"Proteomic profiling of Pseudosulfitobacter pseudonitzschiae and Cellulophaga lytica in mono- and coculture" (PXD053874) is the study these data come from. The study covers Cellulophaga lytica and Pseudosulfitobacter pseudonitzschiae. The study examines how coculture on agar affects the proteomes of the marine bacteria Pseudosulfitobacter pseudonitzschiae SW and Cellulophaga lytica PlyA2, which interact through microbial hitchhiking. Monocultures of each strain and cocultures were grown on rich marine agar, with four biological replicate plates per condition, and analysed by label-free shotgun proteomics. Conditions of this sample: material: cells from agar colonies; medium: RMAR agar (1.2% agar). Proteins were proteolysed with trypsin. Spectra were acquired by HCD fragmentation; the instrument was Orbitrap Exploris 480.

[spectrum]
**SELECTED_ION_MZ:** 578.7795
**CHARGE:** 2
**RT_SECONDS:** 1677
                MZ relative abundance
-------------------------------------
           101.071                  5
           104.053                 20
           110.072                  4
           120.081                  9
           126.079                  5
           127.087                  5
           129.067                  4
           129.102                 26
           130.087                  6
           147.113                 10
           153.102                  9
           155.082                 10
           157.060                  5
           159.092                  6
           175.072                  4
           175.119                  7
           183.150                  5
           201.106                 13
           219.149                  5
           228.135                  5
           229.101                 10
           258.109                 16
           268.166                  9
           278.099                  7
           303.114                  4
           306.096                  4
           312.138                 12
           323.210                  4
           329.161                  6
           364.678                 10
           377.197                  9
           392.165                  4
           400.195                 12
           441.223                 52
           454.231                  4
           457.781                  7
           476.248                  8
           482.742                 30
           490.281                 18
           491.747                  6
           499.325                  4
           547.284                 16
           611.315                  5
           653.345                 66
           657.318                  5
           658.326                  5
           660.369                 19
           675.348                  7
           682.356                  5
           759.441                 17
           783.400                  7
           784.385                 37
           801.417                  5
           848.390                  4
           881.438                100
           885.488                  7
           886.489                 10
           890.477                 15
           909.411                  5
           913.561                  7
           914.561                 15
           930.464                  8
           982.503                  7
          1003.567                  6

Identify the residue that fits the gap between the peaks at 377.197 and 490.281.
The gap amounts to 113.084; the matching residue is leucine or isoleucine (L/I) at residue mass 113.084.

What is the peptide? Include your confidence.
* SSTPMYLMAR (prob. 0.99)

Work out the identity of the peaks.
104.053 (Imm-M); 157.060 (b2-H2O); 175.072 (b2); 175.119 (y1); 201.106 (int(PM-CO)); 229.101 (int(PM)); 258.109 (b3-H2O); 377.197 (y3); 392.165 (int(PMY)); 441.223 (y7++); 482.742 (y8-H2O++); 490.281 (y4); 491.747 (y8++); 653.345 (y5); 784.385 (y6); 881.438 (y7)
Probably co-isolated: INFTASTTFR [z=2] - 228.135 (b2); 476.248 (b4); 547.284 (b5); 611.315 (y5); 682.356 (y6); 783.400 (y7); 930.464 (y8)